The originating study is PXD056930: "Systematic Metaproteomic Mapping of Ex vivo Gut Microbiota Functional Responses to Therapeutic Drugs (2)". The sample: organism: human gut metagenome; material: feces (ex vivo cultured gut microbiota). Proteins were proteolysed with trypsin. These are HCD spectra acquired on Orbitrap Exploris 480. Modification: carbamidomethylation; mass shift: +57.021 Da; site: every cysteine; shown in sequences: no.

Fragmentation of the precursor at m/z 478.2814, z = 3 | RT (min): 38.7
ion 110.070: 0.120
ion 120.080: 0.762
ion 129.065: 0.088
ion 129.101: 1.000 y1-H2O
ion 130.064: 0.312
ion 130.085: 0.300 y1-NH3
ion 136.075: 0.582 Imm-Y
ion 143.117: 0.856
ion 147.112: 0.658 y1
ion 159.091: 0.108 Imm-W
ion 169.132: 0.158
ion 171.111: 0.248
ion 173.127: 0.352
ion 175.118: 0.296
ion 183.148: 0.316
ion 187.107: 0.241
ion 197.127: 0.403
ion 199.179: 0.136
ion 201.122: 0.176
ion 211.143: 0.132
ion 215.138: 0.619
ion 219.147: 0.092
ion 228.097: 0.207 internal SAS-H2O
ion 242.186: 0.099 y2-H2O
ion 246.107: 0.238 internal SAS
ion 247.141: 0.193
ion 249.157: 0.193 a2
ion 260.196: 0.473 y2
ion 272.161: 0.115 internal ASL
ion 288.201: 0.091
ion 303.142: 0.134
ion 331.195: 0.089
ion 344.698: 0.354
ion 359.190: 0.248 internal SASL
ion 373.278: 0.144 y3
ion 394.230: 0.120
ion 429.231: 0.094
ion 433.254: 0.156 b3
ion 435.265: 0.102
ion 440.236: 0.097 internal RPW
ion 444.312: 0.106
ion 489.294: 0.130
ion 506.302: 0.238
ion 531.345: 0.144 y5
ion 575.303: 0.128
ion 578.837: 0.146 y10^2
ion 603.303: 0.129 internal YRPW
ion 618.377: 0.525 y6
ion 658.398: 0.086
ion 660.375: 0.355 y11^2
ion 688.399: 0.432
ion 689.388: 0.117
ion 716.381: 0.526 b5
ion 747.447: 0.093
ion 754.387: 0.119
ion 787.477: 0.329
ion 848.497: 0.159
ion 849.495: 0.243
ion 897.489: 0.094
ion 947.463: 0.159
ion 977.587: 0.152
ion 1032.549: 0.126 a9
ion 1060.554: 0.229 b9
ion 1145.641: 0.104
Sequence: LYRPWVSASLLK
Posterior probability: 60%
Alternatives: LYRPWVSSALLK (confidence 30%)
Precursor neutral mass: 1431.822 Da